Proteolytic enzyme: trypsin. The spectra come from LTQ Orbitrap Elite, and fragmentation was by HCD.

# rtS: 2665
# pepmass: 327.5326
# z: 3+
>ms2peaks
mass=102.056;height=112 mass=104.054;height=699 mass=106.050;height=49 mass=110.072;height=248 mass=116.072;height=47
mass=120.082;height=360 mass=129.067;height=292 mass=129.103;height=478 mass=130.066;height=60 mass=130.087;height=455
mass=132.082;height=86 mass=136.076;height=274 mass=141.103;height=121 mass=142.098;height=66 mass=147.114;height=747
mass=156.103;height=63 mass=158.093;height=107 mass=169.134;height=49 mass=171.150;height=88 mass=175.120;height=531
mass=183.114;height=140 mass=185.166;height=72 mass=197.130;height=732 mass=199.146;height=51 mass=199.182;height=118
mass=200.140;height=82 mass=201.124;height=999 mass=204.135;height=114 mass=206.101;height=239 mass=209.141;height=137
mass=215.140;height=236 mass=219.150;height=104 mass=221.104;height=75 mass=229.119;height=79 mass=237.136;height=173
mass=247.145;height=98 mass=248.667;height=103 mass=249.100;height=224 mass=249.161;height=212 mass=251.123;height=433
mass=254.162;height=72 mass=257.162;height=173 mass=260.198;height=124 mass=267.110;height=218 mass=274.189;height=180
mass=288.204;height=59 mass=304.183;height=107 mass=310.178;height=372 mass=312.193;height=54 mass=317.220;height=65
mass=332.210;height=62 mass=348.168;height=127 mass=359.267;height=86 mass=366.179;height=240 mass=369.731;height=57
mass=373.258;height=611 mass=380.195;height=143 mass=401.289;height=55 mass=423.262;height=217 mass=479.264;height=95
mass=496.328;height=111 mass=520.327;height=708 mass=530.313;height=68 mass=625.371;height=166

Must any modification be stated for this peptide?
No reportable modification.

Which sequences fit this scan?
EIIEHVIK [0.99]

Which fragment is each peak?
102.056 → a1
110.072 → H immonium
129.103 → y1-18
130.087 → y1-17
147.114 → y1
215.140 → a2
248.667 → y4(2+)
260.198 → y2
304.183 → y5-18(2+)
359.267 → y3
369.731 → y6(2+)
496.328 → y4
625.371 → y5

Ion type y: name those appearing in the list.
y1, y2, y3, y4, y5 and y6.

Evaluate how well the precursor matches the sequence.
Theoretical m/z 327.5307; mass error +5.8 ppm.

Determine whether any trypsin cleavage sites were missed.
Zero missed sites.